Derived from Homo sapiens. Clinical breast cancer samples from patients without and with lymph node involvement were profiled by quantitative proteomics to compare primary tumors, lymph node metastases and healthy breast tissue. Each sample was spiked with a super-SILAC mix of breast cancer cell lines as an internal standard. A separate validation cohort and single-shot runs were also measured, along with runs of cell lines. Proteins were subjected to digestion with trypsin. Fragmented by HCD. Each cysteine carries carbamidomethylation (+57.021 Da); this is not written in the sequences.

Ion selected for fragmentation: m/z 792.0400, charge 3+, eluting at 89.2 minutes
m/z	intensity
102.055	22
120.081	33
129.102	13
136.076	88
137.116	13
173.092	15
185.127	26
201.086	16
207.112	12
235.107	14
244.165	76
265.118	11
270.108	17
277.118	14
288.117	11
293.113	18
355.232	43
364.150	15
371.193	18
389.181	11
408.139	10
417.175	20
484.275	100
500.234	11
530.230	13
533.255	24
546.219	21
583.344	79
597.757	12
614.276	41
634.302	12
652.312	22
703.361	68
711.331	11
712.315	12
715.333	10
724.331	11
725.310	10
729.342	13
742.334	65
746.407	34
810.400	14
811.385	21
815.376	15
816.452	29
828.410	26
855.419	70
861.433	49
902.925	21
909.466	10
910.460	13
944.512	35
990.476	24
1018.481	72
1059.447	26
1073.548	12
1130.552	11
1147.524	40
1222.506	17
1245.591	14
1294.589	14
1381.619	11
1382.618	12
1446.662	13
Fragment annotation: 244.165 -> y2, 533.255 -> y5, 703.361 -> y7, 816.452 -> y8, 944.512 -> y10, 1073.548 -> y11, 1130.552 -> y12, 1245.591 -> y13, 1446.662 -> y16, 729.342 -> b6, 828.410 -> b7, 715.333 -> b14^2, 129.102 -> y1-H2O, 120.081 -> b2-H2O^2, 711.331 -> b6-H2O, 712.315 -> b6-NH3, 810.400 -> b7-H2O, 811.385 -> b7-NH3, 909.466 -> b8-H2O, 910.460 -> b8-NH3, 355.232 -> int. AIGL, 371.193 -> int. EGAI, 102.055 -> E immonium
Possible peptides: {"QKEDVEVVGGSDGEGAIGLSSDPK selected as M+1": "very likely, 90%"}
Formula: C98H161N27O41
Monoisotopic mass: 2372.1343 Da
Protein: Anaphase-promoting complex subunit CDC26 (CDC26, Q8NHZ8)
Residues: 32-55
Species: Homo sapiens
Observed mass: 2373.098 Da (M+1 peak)
Order not shown by the fragments: Q1-E6, G9-S11, G15-A16, G18-L19, S20-D22, P23-K24